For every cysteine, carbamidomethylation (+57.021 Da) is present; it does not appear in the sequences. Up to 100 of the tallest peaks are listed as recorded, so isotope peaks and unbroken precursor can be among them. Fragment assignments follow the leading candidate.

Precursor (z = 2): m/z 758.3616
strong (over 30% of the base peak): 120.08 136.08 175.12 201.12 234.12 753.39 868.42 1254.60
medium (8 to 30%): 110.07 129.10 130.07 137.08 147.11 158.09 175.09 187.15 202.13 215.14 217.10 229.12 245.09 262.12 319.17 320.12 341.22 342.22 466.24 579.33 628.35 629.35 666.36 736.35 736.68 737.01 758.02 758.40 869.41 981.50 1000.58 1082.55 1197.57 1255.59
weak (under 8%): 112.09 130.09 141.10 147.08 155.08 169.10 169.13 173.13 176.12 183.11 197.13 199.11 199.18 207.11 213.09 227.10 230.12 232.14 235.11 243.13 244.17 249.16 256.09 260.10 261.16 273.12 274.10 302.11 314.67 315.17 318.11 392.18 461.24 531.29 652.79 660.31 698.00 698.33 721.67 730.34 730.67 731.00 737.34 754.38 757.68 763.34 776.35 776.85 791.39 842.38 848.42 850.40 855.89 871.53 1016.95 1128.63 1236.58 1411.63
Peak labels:
- 175.12: y1 +R
- 232.14: y2 +G
- 319.17: y3 +S
- 466.24: y4 +F
- 579.33: y5 +L
- 666.36: y6 +S
- 753.39: y7 +S
- 868.42: y8 +D
- 981.50: y9 +L
- 1082.55: y10 +T
- 1197.57: y11 +D
- 1254.60: y12 +G
- 262.12: b2 +NF
- 158.09: y1-NH3
- 850.40: y8-H2O
- 1236.58: y12-H2O
- 245.09: b2-NH3
- 302.11: b3-NH3
- 234.12: a2
- 173.13: SL-CO internal
- 183.11: SL-H2O internal
- 187.15: TL-CO internal
- 197.13: TL-H2O internal
- 201.12: SL internal
- 207.11: FS-CO internal
- 215.14: TL internal
- 217.10: FS-H2O internal
- 229.12: LD internal
- 235.11: FS internal
- 261.16: LF internal
- 320.12: FGD internal
- 112.09: imm(R-NH3)
- 120.08: imm(F)
- 176.12: y1 isotope
- 202.13: SL internal isotope
- 230.12: LD internal isotope
- 869.41: y8 isotope
- 1255.59: y12 isotope
Candidate sequences:
* NFGDTLDSSLFSGR 0.99
Modified residues: none | Calculated monoisotopic mass: 1514.7001 Da | Precursor mass error: +5.6 ppm | Share of listed intensity explained: 58% | Bond coverage: 12 of 13 | Precursor neutral mass: 1514.709 Da | Order taken from the database: N1-F2

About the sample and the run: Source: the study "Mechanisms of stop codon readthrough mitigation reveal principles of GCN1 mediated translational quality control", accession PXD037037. Species in the dataset: Caenorhabditis elegans and Homo sapiens. Peptides were generated by digestion with trypsin. These are HCD spectra acquired on Q Exactive HF.